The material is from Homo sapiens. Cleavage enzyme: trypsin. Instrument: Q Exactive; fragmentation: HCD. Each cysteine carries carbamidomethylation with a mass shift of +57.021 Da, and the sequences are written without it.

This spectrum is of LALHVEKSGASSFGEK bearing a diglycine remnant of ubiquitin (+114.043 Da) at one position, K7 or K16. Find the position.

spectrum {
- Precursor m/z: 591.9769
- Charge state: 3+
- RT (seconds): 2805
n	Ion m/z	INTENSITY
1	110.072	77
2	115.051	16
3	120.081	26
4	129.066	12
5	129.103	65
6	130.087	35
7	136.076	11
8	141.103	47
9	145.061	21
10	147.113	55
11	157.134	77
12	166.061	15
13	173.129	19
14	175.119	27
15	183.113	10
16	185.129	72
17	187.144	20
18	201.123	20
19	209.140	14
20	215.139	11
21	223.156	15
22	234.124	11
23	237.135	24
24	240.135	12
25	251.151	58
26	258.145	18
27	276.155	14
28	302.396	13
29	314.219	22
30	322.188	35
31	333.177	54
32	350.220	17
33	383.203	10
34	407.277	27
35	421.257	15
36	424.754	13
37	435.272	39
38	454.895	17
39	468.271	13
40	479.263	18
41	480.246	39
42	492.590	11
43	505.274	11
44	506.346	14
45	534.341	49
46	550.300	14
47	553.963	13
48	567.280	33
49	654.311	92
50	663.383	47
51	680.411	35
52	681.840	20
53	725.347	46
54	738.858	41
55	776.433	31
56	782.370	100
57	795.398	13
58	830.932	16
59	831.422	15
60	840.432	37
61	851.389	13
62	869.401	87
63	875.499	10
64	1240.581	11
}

Agreement with y6 at 654.311, y8 at 782.370 and y9 at 869.401 is found for K7 but not for K16. The location is K7: LALHVEK[+114.0429]SGASSFGEK.

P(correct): 99%
Ion assignments: imm(H) = 110.07, imm(F) = 120.08, internal GA = 129.07, y1-H2O = 129.10, y1-NH3 = 130.09, internal SG = 145.06, y1 = 147.11, a2 = 157.13, b2 = 185.13, internal HV-CO = 209.14, internal LH-CO = 223.16, internal HV = 237.14, internal LH = 251.15, y2-H2O = 258.15, y2 = 276.16, internal ALH = 322.19, y3 = 333.18, internal LHV = 350.22, a4 = 407.28, internal ALHV = 421.26, b4 = 435.27, internal LHVE = 479.26, y4 = 480.25, a5 = 506.35, b5 = 534.34, y5 = 567.28, y6 = 654.31, b6 = 663.38, y7 = 725.35, y13++ = 738.86, y8 = 782.37, y14++ = 795.40, y9-H2O = 851.39, y9 = 869.40, y11 = 1240.58